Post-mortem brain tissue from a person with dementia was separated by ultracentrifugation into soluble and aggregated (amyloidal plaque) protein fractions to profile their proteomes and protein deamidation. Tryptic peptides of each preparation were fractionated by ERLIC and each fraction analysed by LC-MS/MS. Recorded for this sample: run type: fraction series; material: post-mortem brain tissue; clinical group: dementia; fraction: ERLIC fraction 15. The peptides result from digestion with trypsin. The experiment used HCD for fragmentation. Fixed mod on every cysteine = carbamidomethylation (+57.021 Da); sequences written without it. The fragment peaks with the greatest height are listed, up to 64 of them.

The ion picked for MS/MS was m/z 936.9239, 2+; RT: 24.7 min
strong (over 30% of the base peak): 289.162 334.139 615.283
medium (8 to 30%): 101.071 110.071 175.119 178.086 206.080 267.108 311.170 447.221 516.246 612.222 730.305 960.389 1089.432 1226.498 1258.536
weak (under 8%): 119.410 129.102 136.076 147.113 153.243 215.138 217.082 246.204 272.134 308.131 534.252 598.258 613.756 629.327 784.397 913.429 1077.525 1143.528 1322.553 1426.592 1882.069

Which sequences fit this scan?
#1 (ac)-YQLSIHETEDPNDNR (near certain)

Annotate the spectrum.
immonium Q 101.071
immonium H 110.071
immonium Y 136.076
y1 175.119
a1 178.086
b1 206.080
int HE 267.108
y2-NH3 272.134
y2 289.162
b2 334.139
b3 447.221
b4-H2O 516.246
b4 534.252
y5-NH3 598.258
y10^2 613.756
y5 615.283
b5-H2O 629.327
y6 730.305
b6 784.397
b7 913.429
y8 960.389
y9 1089.432
b9 1143.528
y10 1226.498
b10 1258.536
y11-NH3 1322.553
y12 1426.592

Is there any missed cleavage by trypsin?
The peptide contains none.

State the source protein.
Sodium/potassium-transporting ATPase subunit alpha-3 (ATP1A3, P13637), residues 478 to 492.